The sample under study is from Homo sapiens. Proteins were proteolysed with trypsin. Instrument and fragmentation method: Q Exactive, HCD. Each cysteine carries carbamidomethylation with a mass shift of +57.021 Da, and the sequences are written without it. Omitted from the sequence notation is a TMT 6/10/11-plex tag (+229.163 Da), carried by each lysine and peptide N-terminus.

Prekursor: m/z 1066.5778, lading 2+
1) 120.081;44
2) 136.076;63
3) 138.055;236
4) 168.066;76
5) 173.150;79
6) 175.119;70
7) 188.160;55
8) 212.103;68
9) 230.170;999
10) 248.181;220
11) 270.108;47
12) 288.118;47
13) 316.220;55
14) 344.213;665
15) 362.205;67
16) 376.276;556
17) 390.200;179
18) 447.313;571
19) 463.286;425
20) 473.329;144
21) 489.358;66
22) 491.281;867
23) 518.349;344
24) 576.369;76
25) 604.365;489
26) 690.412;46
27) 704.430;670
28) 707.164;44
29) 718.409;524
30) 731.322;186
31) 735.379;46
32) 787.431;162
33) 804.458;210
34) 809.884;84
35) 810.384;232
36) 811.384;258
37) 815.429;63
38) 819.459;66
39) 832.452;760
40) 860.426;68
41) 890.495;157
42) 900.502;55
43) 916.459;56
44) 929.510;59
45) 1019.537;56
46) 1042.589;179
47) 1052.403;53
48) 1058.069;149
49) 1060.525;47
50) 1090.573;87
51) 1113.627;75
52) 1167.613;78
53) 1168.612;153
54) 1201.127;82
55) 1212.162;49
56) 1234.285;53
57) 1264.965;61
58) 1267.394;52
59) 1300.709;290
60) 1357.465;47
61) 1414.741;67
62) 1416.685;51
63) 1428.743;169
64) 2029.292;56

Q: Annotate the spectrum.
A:
F immonium	120.081
int(NP)	212.103
whole tag	230.170
a1	316.220
b1	344.213
y1	376.276
y2	447.313
a2	463.286
b2	491.281
y3	518.349
a3	576.369
b3	604.365
a4	690.412
y4	704.430
b4	718.409
a5	804.458
b5-NH3	815.429
y5	819.459
b5	832.452
y6	890.495
b6	929.510
y7	1019.537
b7	1042.589
p-NH3^2	1058.069
y8	1090.573
b8	1113.627
y10	1300.709
b11	1428.743

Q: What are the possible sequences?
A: {"NFINNPLAQ(+0.98)ADWAAK": "99%"}

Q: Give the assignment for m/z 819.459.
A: m/z 819.459 represents y5, namely the last 5 residues (DWAAK), charge 1+.

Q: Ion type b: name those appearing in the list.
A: b1, b2, b3, b4, b5, b6, b7, b8 and b11.

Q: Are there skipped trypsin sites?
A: Count: 0.

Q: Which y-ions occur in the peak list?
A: y1, y2, y3, y4, y5, y6, y7, y8 and y10.